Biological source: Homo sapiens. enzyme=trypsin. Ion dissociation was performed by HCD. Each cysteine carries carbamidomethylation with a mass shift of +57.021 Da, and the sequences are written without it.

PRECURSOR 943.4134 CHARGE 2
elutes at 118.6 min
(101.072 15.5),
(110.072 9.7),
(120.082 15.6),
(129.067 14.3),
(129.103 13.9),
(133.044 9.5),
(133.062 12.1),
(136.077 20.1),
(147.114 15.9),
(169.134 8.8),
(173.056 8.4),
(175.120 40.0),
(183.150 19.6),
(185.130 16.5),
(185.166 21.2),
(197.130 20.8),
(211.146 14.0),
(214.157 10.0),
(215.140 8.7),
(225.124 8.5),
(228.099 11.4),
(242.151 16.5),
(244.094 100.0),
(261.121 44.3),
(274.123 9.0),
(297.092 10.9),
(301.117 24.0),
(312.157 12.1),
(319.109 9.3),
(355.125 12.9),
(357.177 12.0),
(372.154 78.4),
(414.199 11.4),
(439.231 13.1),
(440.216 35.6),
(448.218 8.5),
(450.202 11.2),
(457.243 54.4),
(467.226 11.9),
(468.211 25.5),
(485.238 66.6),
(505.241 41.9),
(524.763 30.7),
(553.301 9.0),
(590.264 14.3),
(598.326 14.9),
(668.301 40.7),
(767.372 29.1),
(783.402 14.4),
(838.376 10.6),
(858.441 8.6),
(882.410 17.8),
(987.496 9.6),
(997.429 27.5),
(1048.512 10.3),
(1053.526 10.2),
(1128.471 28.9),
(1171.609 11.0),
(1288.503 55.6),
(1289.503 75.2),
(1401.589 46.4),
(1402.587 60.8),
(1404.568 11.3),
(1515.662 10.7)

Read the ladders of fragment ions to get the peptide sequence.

Precursor m/z = 943.4134, charge = 2+, neutral mass = 1884.812 Da.

y ions in order from the C-terminus, measured from water plus a proton (19.018):
y1 175.120: +156.102 = R
y 448.218: +273.098 = perhaps C(+57.02) + L/I, or S + W (order unknown)
y 505.241: +57.023 = G
y 668.301: +163.060 = Y
y 767.372: +99.071 = V
y 882.410: +115.038 = D
y 997.429: +115.019 = D
y 1128.471: +131.042 = M
y 1288.503: +160.032 = C(+57.02)
y 1401.589: +113.086 = L/I
Delta (MH+ - last y): 484.23 = an unread stretch

Here is the b series, read from the N-terminus and starting from a proton (1.007):
b 129.067: +128.060 = perhaps Q, or A + G (order unknown)
b 244.094: +115.027 = D
b 372.154: +128.060 = Q
b 485.238: +113.084 = L/I
b 598.326: +113.088 = L/I

Combined: <128.060>DQLLCMDDVYG<273.098>R. These steps give only the mass of each gap. L stands for leucine or isoleucine, which have the same mass.

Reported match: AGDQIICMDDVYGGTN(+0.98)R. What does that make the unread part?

128.060 Da is AG, whose residues add up to 128.059.
273.098 Da is GTN(+0.98), whose residues add up to 273.096.
Total: 1884.798 Da calculated, 1884.812 Da from the precursor.

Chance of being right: 0.99
Peak annotations: 101.072 (a(2)), 129.067 (b(2)), 133.044 (immonium C(cam)), 136.077 (immonium Y), 173.056 (internal-GD), 175.120 (y(1)), 214.157 (internal-QI-CO), 242.151 (internal-QI), 244.094 (b(3)), 274.123 (internal-IC), 301.117 (internal-GDQ), 355.125 (b(4)-NH3), 357.177 (internal-DQI), 372.154 (b(4)), 414.199 (internal-GDQI), 448.218 (y(4)), 457.243 (a(5)), 467.226 (b(5)-H2O), 468.211 (b(5)-NH3), 485.238 (b(5)), 505.241 (y(5)), 598.326 (b(6)), 668.301 (y(6)), 767.372 (y(7)), 882.410 (y(8)), 997.429 (y(9)), 1128.471 (y(10)), 1288.503 (y(11)), 1289.503 (y(11) isotope), 1401.589 (y(12)), 1402.587 (y(12) isotope)